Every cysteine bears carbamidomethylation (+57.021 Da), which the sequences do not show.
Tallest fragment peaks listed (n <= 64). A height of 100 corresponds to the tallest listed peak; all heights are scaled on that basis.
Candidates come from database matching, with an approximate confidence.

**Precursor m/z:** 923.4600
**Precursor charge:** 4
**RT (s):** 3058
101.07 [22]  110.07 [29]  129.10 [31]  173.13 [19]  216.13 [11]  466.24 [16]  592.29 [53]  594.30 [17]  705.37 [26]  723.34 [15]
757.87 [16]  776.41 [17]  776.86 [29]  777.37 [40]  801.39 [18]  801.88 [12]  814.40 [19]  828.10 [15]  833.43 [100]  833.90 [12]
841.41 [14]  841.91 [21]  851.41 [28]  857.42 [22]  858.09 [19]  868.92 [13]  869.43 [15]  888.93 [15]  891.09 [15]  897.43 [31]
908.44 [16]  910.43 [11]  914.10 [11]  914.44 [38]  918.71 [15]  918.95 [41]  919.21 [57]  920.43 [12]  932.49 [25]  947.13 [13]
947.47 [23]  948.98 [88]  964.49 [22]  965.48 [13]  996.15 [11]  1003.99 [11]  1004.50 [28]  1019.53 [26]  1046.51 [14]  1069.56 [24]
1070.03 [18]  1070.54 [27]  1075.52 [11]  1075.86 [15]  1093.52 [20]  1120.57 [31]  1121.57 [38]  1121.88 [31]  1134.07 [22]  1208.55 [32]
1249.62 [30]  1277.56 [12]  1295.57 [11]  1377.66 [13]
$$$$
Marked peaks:
imm(Q)	101.07
imm(H)	110.07
a(2)	173.13
internal SK	216.13
b(4)	466.24
y(5)	592.29
b(5)	594.30
y(6)	705.37
b(6)	723.34
y(14)++	757.87
y(7)	776.41
b(13)++	776.86
b(13)++ iso1	777.37
y(15)++	801.39
b(21)+++	814.40
y(23)+++	828.10
y(8)	833.43
y(16)-H2O++	841.91
b(7)	851.41
b(22)+++	857.42
b(15)-NH3++	888.93
b(23)+++	891.09
b(15)++	897.43
p-H2O++++	918.71
p-NH3++++	918.95
p-NH3++++ iso1	919.21
y(9)	932.49
b(8)-NH3	947.47
y(18)++	948.98
b(8)	964.49
y(19)-H2O++	1003.99
y(19)-NH3++	1004.50
y(10)	1019.53
y(20)++	1069.56
y(29)+++	1075.52
b(9)	1093.52
y(11)	1120.57
y(11) iso1	1121.57
y(21)++	1134.07
b(10)	1208.55
y(12)	1249.62
b(11)-H2O	1277.56
b(11)	1295.57
y(13)	1377.66
Peptide call: SLQHQEQLEDSKELQPVVSHQETSVGALGSLCR selected as M+1 (prob. 90%)
Mods: only the fixed ones
Formula: C154H253N47O56S
Theoretical neutral mass: 3688.8115 Da
Intensity explained: 77%
From protein: Protein PIMREG (PIMREG, Q9BSJ6)
Protein positions: 16-48
Protein's organism: Homo sapiens

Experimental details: The sample was prepared from Homo sapiens. The study examines how the apoptosis signal-regulating kinase (ASK1, ASK2, ASK3) signalosome assembles and what its stoichiometry is in human cells under stress from the lipid electrophile 4-hydroxynonenal (HNE). Tagged and endogenous ASK proteins were immunoprecipitated from cells treated with HNE or ethanol vehicle, with control pull-downs and ASK1 siRNA knockdown, then analysed by targeted mass spectrometry with calibration curves. Complexes were also separated by size exclusion chromatography. The proteins underwent trypsin digestion. How were the ions fragmented? By HCD.